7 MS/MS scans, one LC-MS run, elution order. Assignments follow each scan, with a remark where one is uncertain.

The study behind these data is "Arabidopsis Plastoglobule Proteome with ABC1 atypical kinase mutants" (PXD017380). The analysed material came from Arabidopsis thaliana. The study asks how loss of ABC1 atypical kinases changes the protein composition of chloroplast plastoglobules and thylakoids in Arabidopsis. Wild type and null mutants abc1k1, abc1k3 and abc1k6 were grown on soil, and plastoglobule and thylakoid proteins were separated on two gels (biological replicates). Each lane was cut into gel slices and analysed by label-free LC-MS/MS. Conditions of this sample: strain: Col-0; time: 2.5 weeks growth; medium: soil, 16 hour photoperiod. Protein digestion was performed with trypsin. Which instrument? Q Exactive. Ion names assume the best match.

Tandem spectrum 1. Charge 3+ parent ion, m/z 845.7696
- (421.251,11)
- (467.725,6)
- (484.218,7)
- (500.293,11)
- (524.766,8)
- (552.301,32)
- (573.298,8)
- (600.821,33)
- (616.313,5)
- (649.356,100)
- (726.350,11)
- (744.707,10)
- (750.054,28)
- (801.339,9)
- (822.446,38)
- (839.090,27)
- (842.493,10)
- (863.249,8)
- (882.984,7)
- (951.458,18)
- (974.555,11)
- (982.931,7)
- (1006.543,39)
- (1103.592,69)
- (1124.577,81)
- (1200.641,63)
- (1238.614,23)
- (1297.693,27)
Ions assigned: y5 at 500.293 | y8 +PPQ at 822.446 | y10 +PS at 1006.543 | y11 +P at 1103.592 | y11²⁺ at 552.301 | y12 +P at 1200.641 | y12²⁺ at 600.821 | y13 +P at 1297.693 | y13²⁺ at 649.356 | y17²⁺ at 882.984 | y21²⁺ at 1124.577 | y21³⁺ at 750.054 | b11 at 1238.614 | internal-PEEQNK at 726.350
Call: SSLPEEQNKPQPPPPSPPQPQGAK (high, 90%)
PTMs: none
Share of listed intensity explained: 79%
Protein match: Dicarboxylate transporter 2.2, chloroplastic (DIT2-2, Q9FMF8)

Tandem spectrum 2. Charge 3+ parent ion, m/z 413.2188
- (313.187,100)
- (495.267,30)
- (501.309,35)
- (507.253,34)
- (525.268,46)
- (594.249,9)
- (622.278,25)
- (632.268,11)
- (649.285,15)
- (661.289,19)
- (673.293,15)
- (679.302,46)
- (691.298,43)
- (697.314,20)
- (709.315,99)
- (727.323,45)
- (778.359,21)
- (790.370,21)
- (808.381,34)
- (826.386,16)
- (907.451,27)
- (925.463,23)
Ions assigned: y5 at 501.309 | y7 +SD[Cation:Al] at 727.323 | y8 +V at 826.386 | y9 +V at 925.463 | b3 +LAQ at 313.187 | y6-H2O at 622.278 | y7-H2O at 709.315 | y8-H2O at 808.381 | y9-H2O at 907.451
Call: LAQVVSDPSLGK with an aluminium ion in place of three protons (+23.958 Da) (unlocalised) (low, 40%)

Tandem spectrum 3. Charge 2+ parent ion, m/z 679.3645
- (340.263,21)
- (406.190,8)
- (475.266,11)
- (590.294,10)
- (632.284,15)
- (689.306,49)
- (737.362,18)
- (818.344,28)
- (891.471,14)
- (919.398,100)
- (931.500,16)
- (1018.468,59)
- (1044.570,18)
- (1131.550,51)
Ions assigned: y3 +GC[Carbamidomethyl]R[Methyl] at 406.190 | y5 +PE at 632.284 | y6 +G at 689.306 | y7 +E at 818.344 | y8 +T at 919.398 | y9 +V at 1018.468 | y10 +L at 1131.550 | b3 +LLL at 340.263
Call: LLLVTEGPEGC[Carbamidomethyl]R[Methyl] (low, 50%); else LLLVTEGPE[Methyl]GC[Carbamidomethyl]R (very low, 35%)

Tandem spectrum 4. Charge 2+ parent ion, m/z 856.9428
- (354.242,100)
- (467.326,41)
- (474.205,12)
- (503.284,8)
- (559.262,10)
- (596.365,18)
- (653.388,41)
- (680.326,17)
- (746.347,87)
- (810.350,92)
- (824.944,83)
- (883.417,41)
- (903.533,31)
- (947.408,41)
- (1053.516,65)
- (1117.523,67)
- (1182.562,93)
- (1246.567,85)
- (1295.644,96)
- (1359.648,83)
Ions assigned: y6 at 810.350 | y7 +H at 947.408 | y7²⁺ at 474.205 | y9 +GL at 1117.523 | y9²⁺ at 559.262 | y10 +E at 1246.567 | y11 +I at 1359.648 | y11²⁺ at 680.326 | b3 +[Formyl]-ILV at 354.242 | b4 +I at 467.326 | b5 +E at 596.365 | b6 +G at 653.388 | b8 +LH at 903.533 | y6-CH4SO at 746.347 | y7-CH4SO at 883.417 | y9-CH4SO at 1053.516 | y10-CH4SO at 1182.562 | y11-CH4SO at 1295.644 | parent-CH4SO²⁺ at 824.944
Call: [Formyl]-ILVIEGLHPM[Oxidation]FDER (very low, 35%)

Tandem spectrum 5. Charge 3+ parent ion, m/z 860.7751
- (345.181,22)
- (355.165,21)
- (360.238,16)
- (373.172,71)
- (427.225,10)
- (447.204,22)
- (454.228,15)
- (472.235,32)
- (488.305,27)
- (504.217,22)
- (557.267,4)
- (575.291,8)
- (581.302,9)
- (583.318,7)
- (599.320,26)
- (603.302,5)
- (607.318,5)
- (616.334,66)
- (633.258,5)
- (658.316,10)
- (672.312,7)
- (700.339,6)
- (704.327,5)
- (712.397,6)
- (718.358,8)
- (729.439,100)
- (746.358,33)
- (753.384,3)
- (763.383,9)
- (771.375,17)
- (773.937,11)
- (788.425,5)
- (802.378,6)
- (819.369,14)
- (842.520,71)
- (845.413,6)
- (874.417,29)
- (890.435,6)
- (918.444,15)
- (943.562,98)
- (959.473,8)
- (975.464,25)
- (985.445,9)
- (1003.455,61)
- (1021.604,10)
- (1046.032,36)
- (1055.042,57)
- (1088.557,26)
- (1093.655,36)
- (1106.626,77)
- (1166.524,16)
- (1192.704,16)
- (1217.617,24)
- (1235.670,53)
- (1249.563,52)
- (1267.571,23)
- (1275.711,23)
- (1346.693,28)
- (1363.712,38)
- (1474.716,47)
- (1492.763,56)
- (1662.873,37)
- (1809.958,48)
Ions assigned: y5 at 616.334 | y6 +L at 729.439 | y7 +L at 842.520 | y8 +T at 943.562 | y9 +Y at 1106.626 | y10 +E at 1235.670 | y11 +Q at 1363.712 | y12 +E at 1492.763 | y14 +GI at 1662.873 | y15 +F at 1809.958 | y17²⁺ +PW[Oxidation] at 1055.042 | b4 at 373.172 | b5 +V at 472.235 | b7 +PW[Oxidation] at 771.375 | b8 +F at 918.444 | b9 +G at 975.464 | b10 +I at 1088.557 | b13 +EQE at 1474.716 | y5-NH3 at 599.320 | y6-NH3 at 712.397 | y11-NH3 at 1346.693 | y17-H2O²⁺ at 1046.032 | b4-H2O at 355.165 | b5-H2O at 454.228 | a4 at 345.181 | internal-PW[Oxidation]F at 447.204 | internal-PW[Oxidation]FGIE at 746.358
Call: VSGEVPW[Oxidation]FGIEQEYTLLQQNVK (low, 60%); else VSGEVP[Oxidation]WFGIEQEYTLLQQNVK (very low, 15%)

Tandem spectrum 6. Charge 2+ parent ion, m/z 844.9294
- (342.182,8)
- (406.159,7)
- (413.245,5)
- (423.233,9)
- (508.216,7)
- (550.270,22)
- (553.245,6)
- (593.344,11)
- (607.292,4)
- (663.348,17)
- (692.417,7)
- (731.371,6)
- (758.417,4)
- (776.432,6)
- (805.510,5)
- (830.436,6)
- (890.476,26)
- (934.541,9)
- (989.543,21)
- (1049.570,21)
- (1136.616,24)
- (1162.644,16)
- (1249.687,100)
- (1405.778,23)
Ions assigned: y5 at 663.348 | y6 +L at 776.432 | y7 +N at 890.476 | y8 +V at 989.543 | y9 +F at 1136.616 | b5 at 553.245
Call: FSGNFFVNLLGQW[Dioxidation]K (low, 40%)

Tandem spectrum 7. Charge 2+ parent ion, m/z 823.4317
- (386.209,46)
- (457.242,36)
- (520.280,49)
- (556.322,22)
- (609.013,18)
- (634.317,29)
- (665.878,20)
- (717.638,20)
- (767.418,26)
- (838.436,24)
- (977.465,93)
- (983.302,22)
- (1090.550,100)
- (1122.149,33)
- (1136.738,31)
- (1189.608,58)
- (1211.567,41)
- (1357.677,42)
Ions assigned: y4 at 520.280 | y5 +N at 634.317 | y8 +DVE at 977.465 | y9 +L at 1090.550 | y10 +V at 1189.608 | y12 +PA at 1357.677 | b3 +[Formyl]-IFP at 386.209 | b4 +A at 457.242 | b5 +V at 556.322
Call: [Formyl]-IFPAVLDVENPEFK (high, 90%)
PTMs: formylation on the N-terminus
Share of listed intensity explained: 67%
Protein match: Magnesium-protoporphyrin IX monomethyl ester [oxidative] cyclase, chloroplastic (CRD1, Q9M591)